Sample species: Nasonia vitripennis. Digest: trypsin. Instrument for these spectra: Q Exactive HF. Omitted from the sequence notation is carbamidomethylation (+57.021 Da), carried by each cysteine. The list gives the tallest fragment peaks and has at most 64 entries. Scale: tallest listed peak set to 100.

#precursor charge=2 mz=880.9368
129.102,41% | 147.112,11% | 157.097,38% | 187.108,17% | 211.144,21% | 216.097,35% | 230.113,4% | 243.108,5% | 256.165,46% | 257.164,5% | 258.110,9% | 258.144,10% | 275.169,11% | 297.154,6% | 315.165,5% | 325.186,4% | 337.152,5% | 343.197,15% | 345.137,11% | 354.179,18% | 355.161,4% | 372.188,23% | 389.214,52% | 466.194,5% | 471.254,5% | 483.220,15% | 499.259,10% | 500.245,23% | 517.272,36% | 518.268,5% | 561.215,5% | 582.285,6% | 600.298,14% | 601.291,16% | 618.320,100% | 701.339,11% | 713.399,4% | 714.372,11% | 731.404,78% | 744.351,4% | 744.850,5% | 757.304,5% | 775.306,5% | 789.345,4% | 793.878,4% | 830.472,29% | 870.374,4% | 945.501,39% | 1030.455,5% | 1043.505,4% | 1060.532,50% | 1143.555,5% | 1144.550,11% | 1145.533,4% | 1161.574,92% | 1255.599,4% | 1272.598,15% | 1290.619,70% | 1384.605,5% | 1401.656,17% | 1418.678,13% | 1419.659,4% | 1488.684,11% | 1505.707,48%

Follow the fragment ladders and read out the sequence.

Taking the precursor at m/z 880.9368 with its charge of 2+, we get a neutral mass of 1759.859 Da.

y ladder, read from the C-terminal end, beginning with water plus a proton (19.018):
y1 147.112: +128.094 = K
y2 275.169: +128.057 = Q
y3 389.214: +114.045 = N
y4 517.272: +128.058 = Q
y5 618.320: +101.048 = T
y6 731.404: +113.084 = L/I
y7 830.472: +99.068 = V
y8 945.501: +115.029 = D
y9 1060.532: +115.031 = D
y10 1161.574: +101.042 = T
y11 1290.619: +129.045 = E
y12 1418.678: +128.059 = Q
y13 1505.707: +87.029 = S
Whole peptide (MH+) minus the last y ion: 255.16 = perhaps R + V (order unknown)

b-ion series, N-terminus onward, starting at 1.007 (a proton):
b ion 157.097: +156.090 = perhaps R, or G + V (order unknown)
b ion 256.165: +99.068 = V
b ion 343.197: +87.032 = S
b ion 471.254: +128.057 = Q
b ion 600.298: +129.044 = E
b ion 1143.555: +543.257 = unidentified residues

Result: (156.090 Da)VSQETDDVLTQNQK, incomplete where a mass is shown. Any L could be I.

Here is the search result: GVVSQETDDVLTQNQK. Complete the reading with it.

The gap of 156.090 is GV, calculated 156.090.
Calculated mass 1759.859 Da; observed 1759.859 Da.

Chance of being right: 99%
Annotation:
129.102 → a2
147.112 → y1
157.097 → b2
187.108 → VS internal
216.097 → SQ internal
230.113 → TQ internal
243.108 → QN internal
256.165 → b3
258.110 → QE internal
258.144 → y2-NH3
275.169 → y2
297.154 → VSQ-H2O internal
315.165 → VSQ internal
325.186 → b4-H2O
343.197 → b4
345.137 → SQE internal
372.188 → y3-NH3
389.214 → y3
471.254 → b5
499.259 → y4-H2O
500.245 → y4-NH3
517.272 → y4
582.285 → b6-H2O
600.298 → b6
601.291 → y5-NH3
618.320 → y5
713.399 → y6-H2O
714.372 → y6-NH3
731.404 → y6
744.351 → y13-H2O^2
744.850 → y13-NH3^2
830.472 → y7
945.501 → y8
1043.505 → y9-NH3
1060.532 → y9
1143.555 → b11
1144.550 → y10-NH3
1161.574 → y10
1272.598 → y11-H2O
1290.619 → y11
1401.656 → y12-NH3
1418.678 → y12
1488.684 → y13-NH3
1505.707 → y13